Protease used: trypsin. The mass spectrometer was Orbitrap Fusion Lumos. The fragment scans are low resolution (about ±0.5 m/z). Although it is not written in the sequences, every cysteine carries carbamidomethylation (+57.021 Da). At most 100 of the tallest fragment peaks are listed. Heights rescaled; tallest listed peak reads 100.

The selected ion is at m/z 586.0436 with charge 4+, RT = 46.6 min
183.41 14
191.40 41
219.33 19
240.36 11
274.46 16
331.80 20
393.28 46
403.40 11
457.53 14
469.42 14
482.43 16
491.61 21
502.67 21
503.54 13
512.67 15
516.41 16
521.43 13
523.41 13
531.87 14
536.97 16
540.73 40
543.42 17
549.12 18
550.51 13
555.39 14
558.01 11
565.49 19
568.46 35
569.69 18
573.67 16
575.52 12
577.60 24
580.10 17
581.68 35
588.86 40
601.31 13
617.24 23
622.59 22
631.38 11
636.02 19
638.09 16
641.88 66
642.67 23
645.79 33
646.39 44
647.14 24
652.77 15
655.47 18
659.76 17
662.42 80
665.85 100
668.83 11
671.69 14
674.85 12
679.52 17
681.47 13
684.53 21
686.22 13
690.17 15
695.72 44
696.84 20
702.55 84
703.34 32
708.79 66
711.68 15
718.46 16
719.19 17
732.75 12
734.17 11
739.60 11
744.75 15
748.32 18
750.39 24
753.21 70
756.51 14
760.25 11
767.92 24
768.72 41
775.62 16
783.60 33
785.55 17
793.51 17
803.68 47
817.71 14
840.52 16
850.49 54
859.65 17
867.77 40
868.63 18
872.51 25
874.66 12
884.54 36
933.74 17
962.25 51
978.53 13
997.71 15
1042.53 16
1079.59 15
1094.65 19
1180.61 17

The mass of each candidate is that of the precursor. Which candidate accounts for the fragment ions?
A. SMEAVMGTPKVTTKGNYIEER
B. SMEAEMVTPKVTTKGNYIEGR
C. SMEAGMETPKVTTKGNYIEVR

It is C, SMEAGMETPKVTTKGNYIEVR. Matches among the b and y ions: 14 for A, 11 for B and 27 for C.

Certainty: 99%
Annotation: y13^2+ (753.21); y19^3+ (708.79); y17^3+ (641.88); y7 (850.49); y17^2+ (962.25); y14^2+ (803.68); y15^2+ (867.77); y5 (679.52); y10 (1180.61); y6 (793.51); y16^2+ (933.74); y4 (516.41); y9 (1079.59); y18^2+ (997.71); b10^2+ (531.87); y8 (978.53); y3 (403.40)